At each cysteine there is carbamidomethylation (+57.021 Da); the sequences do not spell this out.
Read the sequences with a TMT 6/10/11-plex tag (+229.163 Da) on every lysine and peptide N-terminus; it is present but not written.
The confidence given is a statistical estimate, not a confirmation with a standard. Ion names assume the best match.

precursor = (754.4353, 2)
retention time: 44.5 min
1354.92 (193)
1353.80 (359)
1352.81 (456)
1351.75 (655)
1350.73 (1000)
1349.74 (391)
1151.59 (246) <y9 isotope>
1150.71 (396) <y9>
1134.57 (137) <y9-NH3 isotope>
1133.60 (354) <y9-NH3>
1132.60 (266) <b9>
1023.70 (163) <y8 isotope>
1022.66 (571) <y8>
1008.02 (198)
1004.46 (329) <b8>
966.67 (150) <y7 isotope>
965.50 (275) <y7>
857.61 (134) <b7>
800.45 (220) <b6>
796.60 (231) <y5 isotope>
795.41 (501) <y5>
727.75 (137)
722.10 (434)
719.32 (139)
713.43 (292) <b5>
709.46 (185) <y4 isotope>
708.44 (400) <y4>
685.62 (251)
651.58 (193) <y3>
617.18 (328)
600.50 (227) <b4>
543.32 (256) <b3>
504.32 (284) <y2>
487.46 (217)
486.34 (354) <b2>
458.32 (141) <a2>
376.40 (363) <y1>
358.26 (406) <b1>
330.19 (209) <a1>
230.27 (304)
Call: QQGGLSGFQK
Assignment confidence: very strong
Formula: C61[13C]8H112N16[15N]2O19; Theoretical neutral mass: 1506.8560 Da; Error: +0.0 ppm; Bond coverage: 9 of 9; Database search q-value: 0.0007; From protein: 1-deoxy-D-xylulose-5-phosphate synthase (PECAL_5P18390, A0A8J2SUK2); Protein positions: 154-163; Species: Pelagomonas calceolata; Neutral mass: 1506.856 Da; Order not fixed by the main ion series: none

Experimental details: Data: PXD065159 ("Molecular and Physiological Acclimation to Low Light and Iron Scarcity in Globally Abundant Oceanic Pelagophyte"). The sample under study is from Pelagomonas calceolata. The sample: strain: CCMP1756; material: cells; medium: Aquil synthetic seawater; mixed conditions: iron replete, deplete and resupply at high and low light, day and night, plus pooled reference; fraction: 3. Proteins were subjected to digestion with trypsin. Peptides were fragmented with CID and the spectra were recorded on LTQ Orbitrap Velos. The fragment scans are low resolution (about ±0.5 m/z).